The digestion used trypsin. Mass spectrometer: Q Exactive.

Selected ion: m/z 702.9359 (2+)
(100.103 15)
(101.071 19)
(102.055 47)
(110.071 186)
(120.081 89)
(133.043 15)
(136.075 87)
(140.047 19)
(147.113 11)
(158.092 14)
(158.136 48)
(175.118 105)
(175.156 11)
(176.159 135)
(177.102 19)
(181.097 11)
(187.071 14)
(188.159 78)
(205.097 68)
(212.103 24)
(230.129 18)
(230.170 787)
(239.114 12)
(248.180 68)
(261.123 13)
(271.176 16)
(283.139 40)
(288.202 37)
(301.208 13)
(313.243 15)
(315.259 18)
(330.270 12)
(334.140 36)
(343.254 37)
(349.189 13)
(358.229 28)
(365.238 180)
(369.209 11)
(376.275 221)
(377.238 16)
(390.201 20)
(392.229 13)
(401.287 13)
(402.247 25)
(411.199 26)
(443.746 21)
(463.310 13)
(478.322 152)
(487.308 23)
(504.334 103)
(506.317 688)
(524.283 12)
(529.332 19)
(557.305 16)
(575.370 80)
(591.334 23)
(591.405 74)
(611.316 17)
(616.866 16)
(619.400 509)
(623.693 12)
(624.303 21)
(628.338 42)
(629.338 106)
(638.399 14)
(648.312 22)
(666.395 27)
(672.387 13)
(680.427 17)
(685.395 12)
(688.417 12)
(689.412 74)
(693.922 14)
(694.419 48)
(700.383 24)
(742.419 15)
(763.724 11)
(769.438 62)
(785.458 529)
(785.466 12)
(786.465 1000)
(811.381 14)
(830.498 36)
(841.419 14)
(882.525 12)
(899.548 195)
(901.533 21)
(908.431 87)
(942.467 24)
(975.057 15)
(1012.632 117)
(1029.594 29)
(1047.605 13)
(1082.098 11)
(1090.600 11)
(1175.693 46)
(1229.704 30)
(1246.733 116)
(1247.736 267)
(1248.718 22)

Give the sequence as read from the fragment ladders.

The precursor ion at m/z 702.9359 carries charge 2+, so its neutral mass is 1403.857 Da.

y series, read from the C-terminus, beginning at water plus a proton (19.018):
y1 376.275: +357.257 = K(+229.16)
y2 504.334: +128.059 = Q
y3 575.370: +71.036 = A
y4 689.412: +114.042 = N
y5 786.465: +97.053 = P
y6 899.548: +113.083 = L/I
y7 1012.632: +113.084 = L/I
Between the last y ion and the whole peptide (MH+): 392.23 = Y with the terminal +229.16

b ladder from the N-terminus, baseline proton = 1.007:
b2 506.317: +505.310 = tentatively L/I + Y, after taking off the terminal +229.16, order unknown
b3 619.400: +113.083 = L/I
b5 830.498: +211.098 = tentatively N + P, order unknown
b6 901.533: +71.035 = A
b7 1029.594: +128.061 = Q
Final b -> MH+ less water: 357.26 = K(+229.16)

[TMT6plex]-YIIPNAQK[TMT6plex], calculated mass 1403.854 Da, is the peptide that was matched. Telling L from I takes more than these masses.

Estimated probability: 0.99
Labelled peaks: 101.071 is imm(Q) | 136.075 is imm(Y) | 212.103 is int(PN) | 230.170 is cleaved tag | 283.139 is int(PNA) | 365.238 is a1 | 376.275 is y1 | 411.199 is int(PNAQ) | 478.322 is a2 | 487.308 is y2-17 | 504.334 is y2 | 506.317 is b2 | 575.370 is y3 | 591.405 is a3 | 619.400 is b3 | 672.387 is y4-17 | 689.412 is y4 | 693.922 is parent-18^2 | 694.419 is parent-17^2 | 769.438 is y5-17 | 786.465 is y5 | 830.498 is b5 | 882.525 is y6-17 | 899.548 is y6 | 901.533 is b6 | 1012.632 is y7 | 1029.594 is b7